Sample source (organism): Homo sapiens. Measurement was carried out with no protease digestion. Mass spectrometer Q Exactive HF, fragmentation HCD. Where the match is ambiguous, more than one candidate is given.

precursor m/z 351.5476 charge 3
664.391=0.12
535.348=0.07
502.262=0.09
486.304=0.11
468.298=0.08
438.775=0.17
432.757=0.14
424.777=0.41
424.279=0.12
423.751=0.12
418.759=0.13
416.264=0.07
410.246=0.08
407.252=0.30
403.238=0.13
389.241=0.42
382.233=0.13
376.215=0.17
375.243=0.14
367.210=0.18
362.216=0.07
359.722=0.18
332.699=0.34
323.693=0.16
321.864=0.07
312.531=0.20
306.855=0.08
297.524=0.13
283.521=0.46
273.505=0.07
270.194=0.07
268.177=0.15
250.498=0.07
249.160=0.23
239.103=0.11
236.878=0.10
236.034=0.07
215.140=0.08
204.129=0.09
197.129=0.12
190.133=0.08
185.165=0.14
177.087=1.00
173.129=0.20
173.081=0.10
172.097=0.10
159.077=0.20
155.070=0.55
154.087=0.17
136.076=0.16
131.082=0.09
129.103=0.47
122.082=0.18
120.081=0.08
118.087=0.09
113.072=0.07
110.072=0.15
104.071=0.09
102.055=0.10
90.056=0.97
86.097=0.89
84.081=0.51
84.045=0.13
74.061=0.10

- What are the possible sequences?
  1. RLHKELVSA 99%

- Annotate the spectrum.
  84.045 immonium E-18, 84.081 immonium K-17, 86.097 immonium L/I, 90.056 y1, 102.055 immonium E, 110.072 immonium H, 159.077 y2-18, 177.087 y2, 204.129 b3^2, 268.177 b4^2, 270.194 b2, 323.693 y6^2, 332.699 b5^2, 389.241 y4, 407.252 b3, 438.775 b7^2, 535.348 b4, 664.391 b5

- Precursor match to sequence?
  Calculation gives m/z 351.5452, hence an error of +6.8 ppm.

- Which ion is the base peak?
  The peak at m/z 177.087 is assigned to y2, which represents the last 2 residues (SA), charge 1+.

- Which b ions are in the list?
  b2, b3, b4, b5 and b7.

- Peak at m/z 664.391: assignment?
  That peak, m/z 664.391, is b5: the first 5 residues (RLHKE), charge 1+.